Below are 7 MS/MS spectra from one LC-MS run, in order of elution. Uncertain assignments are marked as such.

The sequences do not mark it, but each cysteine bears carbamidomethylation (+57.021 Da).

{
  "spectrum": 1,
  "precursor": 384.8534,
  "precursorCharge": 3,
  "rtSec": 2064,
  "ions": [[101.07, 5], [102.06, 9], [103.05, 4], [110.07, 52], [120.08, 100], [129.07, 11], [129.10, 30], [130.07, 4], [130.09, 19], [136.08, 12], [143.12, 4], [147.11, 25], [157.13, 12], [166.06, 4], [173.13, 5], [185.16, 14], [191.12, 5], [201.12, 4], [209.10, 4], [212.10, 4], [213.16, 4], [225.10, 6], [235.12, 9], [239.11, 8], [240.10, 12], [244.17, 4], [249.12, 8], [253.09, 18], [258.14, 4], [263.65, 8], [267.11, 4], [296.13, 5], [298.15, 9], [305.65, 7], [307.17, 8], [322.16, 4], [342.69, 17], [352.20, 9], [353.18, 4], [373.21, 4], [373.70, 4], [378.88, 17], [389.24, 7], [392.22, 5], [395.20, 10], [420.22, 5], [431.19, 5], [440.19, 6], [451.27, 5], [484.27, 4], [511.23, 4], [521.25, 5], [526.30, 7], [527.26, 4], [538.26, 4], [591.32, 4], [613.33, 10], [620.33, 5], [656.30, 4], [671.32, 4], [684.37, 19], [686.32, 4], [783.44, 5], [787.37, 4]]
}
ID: IDHTGFSPHAA
Probability: 50%
Next best: another sequence or form (confidence 50%)
Identified fragments: {"110.07": "Imm-H", "120.08": "Imm-F", "201.12": "a2", "296.13": "internal-HTG", "298.15": "y3", "395.20": "y4", "511.23": "y10-H2O++", "671.32": "b6", "686.32": "y7", "787.37": "y8"}

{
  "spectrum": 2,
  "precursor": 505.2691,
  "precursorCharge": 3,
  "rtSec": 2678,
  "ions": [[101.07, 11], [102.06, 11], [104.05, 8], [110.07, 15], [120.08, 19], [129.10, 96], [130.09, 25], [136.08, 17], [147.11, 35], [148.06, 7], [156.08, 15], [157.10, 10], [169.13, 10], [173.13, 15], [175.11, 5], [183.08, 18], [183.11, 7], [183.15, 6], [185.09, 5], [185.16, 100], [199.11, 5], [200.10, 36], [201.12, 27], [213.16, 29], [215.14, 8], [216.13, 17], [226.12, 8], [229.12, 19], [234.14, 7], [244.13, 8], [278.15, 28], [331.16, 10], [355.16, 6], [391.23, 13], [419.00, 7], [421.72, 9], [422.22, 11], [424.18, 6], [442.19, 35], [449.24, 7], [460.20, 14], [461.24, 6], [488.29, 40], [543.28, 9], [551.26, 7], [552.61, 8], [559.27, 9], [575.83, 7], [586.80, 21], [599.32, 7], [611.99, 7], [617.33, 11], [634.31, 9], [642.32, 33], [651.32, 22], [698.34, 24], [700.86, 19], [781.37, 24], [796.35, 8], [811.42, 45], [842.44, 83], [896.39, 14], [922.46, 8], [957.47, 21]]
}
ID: IVESKDPQEPIMK
Probability: 99%
Bond coverage: 11 of 12 | Protein match: Delta-1-pyrroline-5-carboxylate dehydrogenase, mitochondrial (ALDH4A1, P30038)
Identified fragments: {"101.07": "Imm-Q", "102.06": "Imm-E", "104.05": "Imm-M", "129.10": "y1-H2O", "130.09": "y1-NH3", "147.11": "y1", "185.16": "a2", "201.12": "internal-VE-CO", "213.16": "b2", "216.13": "internal-SK", "226.12": "internal-PQ", "229.12": "internal-VE", "244.13": "internal-KD", "278.15": "y2", "331.16": "internal-SKD", "355.16": "internal-PQE", "391.23": "y3", "421.72": "y7++", "449.24": "b8++", "460.20": "internal-ESKD", "488.29": "y4", "543.28": "y9++", "586.80": "y10++", "599.32": "y5-H2O", "617.33": "y5", "642.32": "y11-H2O++", "651.32": "y11++", "700.86": "y12++", "842.44": "y7", "957.47": "y8"}

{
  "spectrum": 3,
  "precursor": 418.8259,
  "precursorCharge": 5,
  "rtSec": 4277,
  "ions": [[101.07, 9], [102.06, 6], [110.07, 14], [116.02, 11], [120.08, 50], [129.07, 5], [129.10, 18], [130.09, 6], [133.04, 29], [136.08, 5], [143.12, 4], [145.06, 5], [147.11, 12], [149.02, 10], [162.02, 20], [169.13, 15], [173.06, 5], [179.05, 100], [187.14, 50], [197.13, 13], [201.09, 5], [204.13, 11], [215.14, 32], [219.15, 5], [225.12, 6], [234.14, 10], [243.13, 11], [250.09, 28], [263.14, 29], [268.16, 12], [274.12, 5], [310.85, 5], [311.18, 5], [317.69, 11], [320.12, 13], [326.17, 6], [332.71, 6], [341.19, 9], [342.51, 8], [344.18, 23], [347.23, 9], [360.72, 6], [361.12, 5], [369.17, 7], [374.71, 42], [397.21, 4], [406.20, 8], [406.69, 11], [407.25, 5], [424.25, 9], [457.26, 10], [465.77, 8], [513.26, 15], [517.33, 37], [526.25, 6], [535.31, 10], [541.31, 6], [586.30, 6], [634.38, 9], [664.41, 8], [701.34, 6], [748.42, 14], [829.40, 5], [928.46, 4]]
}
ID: RHLQVNVTNPVQCSLHGK at M+3
Probability: 98%
Bond coverage: 13 of 17 | Protein match: Unconventional myosin-Id (MYO1D, O94832)
Identified fragments: {"101.07": "Imm-Q", "110.07": "Imm-H", "129.10": "y1-H2O", "130.09": "y1-NH3", "133.04": "Imm-C(cam)", "147.11": "y1", "204.13": "y2", "268.16": "b4++", "317.69": "b5++", "341.19": "y3", "342.51": "y9+++", "374.71": "b6++", "406.20": "y7-H2O++", "406.69": "y7-NH3++", "407.25": "b3", "424.25": "b7++", "465.77": "b8-H2O++", "513.26": "y9++", "535.31": "b4", "541.31": "y5", "634.38": "b5", "701.34": "y6", "748.42": "b6", "829.40": "y7", "928.46": "y8"}

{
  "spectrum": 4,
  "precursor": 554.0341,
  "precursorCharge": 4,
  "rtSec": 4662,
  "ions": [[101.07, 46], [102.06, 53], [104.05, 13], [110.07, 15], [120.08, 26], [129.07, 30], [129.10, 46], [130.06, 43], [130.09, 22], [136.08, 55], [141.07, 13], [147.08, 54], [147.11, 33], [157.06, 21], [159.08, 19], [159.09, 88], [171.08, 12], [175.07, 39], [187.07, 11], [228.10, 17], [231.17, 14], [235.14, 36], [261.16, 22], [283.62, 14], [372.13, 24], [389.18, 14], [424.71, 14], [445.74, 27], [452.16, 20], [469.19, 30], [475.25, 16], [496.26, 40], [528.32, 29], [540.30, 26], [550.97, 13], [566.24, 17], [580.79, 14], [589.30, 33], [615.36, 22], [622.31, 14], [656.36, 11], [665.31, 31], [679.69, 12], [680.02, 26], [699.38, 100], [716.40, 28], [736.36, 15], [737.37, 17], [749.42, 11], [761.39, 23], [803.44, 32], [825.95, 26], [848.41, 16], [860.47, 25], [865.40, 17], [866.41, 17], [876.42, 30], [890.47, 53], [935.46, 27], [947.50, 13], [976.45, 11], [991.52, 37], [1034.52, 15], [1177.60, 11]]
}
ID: SSAIRYQEVWTSSTSPRQK at M+2
Probability: 99%
Bond coverage: 10 of 18 | Protein match: Inactive tyrosine-protein kinase PEAK1 (PEAK1, Q9H792)
Identified fragments: {"101.07": "Imm-Q", "102.06": "Imm-E", "129.10": "y1-H2O", "130.09": "y1-NH3", "136.08": "Imm-Y", "141.07": "internal-SA-H2O", "147.08": "a2", "147.11": "y1", "157.06": "b2-H2O", "159.08": "internal-SA", "159.09": "Imm-W", "175.07": "b2", "228.10": "b3-H2O", "445.74": "y8++", "496.26": "y9++", "528.32": "y4", "580.79": "y10-NH3++", "589.30": "y10++", "615.36": "y5", "679.69": "y17+++", "680.02": "y17+++ isotope", "699.38": "y6-NH3", "716.40": "y6", "803.44": "y7", "890.47": "y8", "935.46": "b8", "991.52": "y9", "1034.52": "b9", "1177.60": "y10"}

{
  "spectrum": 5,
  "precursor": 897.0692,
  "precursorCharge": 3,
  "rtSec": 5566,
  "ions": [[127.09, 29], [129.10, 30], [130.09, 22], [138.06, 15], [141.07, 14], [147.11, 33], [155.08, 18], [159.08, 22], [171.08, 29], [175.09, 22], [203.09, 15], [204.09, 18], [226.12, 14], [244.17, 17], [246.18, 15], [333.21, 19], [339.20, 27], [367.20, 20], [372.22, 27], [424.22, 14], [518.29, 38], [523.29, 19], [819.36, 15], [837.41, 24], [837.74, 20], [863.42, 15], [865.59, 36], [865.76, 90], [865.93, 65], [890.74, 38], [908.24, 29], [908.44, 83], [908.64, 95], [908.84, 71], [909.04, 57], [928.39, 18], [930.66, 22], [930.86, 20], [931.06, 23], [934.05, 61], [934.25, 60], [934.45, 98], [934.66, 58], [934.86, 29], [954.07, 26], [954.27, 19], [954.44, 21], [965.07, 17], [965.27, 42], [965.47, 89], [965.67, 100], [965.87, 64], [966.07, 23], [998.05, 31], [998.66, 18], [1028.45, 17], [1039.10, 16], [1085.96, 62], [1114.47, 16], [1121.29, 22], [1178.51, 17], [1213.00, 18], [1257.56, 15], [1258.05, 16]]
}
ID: GRSGGSEGRCLACTGMSMSLDGQSVK at M+1
Probability: 90%
Bond coverage: 8 of 25 | Protein match: Disks large-associated protein 3 (DLGAP3, O95886)
Identified fragments: {"129.10": "y1-H2O", "130.09": "y1-NH3", "147.11": "y1", "246.18": "y2", "333.21": "y3", "518.29": "y5", "819.36": "b16++", "890.74": "parent-H2O+++", "928.39": "b18++", "1028.45": "b20++", "1085.96": "b21++", "1114.47": "b22++", "1178.51": "b23++", "1213.00": "b24-H2O++"}

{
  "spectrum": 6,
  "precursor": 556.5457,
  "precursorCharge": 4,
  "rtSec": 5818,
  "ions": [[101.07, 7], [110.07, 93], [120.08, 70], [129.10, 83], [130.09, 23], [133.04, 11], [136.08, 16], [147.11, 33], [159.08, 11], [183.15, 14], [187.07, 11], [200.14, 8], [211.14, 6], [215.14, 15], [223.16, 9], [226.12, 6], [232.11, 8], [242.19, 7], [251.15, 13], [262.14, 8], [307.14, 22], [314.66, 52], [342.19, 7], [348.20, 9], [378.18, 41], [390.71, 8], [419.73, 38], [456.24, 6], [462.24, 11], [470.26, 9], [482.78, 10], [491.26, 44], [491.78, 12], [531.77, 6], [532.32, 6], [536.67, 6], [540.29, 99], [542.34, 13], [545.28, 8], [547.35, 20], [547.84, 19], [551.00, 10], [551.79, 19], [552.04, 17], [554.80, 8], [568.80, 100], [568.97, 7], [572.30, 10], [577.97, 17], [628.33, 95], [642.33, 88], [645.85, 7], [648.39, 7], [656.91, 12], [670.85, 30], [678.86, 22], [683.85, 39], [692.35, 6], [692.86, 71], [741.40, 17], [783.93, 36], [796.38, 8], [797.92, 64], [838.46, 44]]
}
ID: RANPNARALN(deam)GFTPLHIACK at M+1
Probability: 90%
Bond coverage: 13 of 19 | Protein match: Ankyrin-2 (ANK2, Q01484)
Identified fragments: {"110.07": "Imm-H", "120.08": "Imm-F", "129.10": "y1-H2O", "130.09": "y1-NH3", "133.04": "Imm-C(cam)", "147.11": "y1", "183.15": "internal-PL-CO", "211.14": "internal-PL", "223.16": "internal-LH-CO", "251.15": "internal-LH", "307.14": "y2", "314.66": "y5++", "342.19": "b3", "348.20": "internal-PLH", "378.18": "y3", "390.71": "b7++", "419.73": "y7++", "462.24": "b13+++", "470.26": "y8++", "482.78": "b9++", "491.26": "y4", "531.77": "b10-NH3++", "540.29": "b10++", "551.79": "parent-H2O++++", "552.04": "parent-NH3++++", "568.80": "b11++", "572.30": "y10++", "577.97": "b16+++", "642.33": "b12++", "683.85": "b13-H2O++", "692.35": "internal-PLHIAC", "692.86": "b13++", "741.40": "y6", "797.92": "b15++", "838.46": "y7"}

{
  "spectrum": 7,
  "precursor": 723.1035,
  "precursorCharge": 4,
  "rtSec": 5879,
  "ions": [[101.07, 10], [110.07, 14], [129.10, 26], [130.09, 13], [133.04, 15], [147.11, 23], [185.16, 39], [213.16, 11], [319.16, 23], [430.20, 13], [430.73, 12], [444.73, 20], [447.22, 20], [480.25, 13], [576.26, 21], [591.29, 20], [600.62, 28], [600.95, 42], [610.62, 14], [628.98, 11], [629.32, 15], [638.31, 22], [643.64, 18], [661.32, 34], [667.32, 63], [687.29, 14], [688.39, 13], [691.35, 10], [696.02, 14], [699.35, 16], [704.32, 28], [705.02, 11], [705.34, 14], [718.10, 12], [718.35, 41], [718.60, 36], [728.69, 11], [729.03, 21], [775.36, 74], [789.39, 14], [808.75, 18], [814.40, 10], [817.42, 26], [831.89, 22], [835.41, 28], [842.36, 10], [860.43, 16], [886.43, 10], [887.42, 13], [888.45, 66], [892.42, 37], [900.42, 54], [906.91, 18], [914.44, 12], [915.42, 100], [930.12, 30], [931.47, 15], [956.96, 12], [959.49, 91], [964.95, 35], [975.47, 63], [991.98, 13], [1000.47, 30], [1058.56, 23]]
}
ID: VLGRFDEAAVCCQRHLSIAQEQGDK at M+2
Probability: 99%
Bond coverage: 17 of 24 | Protein match: G-protein-signaling modulator 1 (GPSM1, Q86YR5)
Identified fragments: {"101.07": "Imm-Q", "110.07": "Imm-H", "129.10": "y1-H2O", "130.09": "y1-NH3", "133.04": "Imm-C(cam)", "147.11": "y1", "185.16": "a2", "213.16": "b2", "319.16": "y3", "430.20": "y4-NH3", "444.73": "b8++", "447.22": "y4", "480.25": "b9++", "576.26": "y5", "600.62": "b15+++", "600.95": "b15+++ isotope", "610.62": "y15+++", "638.31": "b16+++", "643.64": "y16+++", "667.32": "b17+++", "687.29": "y6-NH3", "704.32": "y6", "705.02": "b18+++", "718.10": "parent-H2O++++", "718.35": "parent-NH3++++", "718.60": "parent-NH3++++ isotope", "728.69": "b19+++", "729.03": "b19+++ isotope", "775.36": "y7", "814.40": "b21+++", "817.42": "b7", "831.89": "b14++", "835.41": "y14++", "888.45": "b8", "892.42": "y23+++", "900.42": "b15++", "906.91": "y15-NH3++", "914.44": "b24+++", "915.42": "y15++", "930.12": "y24+++", "956.96": "b16++", "959.49": "b9", "964.95": "y16++", "975.47": "y9", "991.98": "b17-NH3++", "1000.47": "b17++", "1058.56": "b10"}

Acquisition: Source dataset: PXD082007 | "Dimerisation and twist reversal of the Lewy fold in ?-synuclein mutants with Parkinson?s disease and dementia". Sample: Homo sapiens. Sarkosyl-insoluble pellets dissolved in hexafluoroisopropanol, dried, reduced/alkylated in urea, digested with Lys-C then trypsin, desalted on C18/Poros R3 stage tips; label-free LC-MS/MS on Q Exactive Plus Orbitrap. Sample details: material: brain; extract: sarkosyl-insoluble fraction; method: label-free LC-MS/MS, Q Exactive Plus. Cleavage enzyme: trypsin. The spectra were recorded with HCD fragmentation.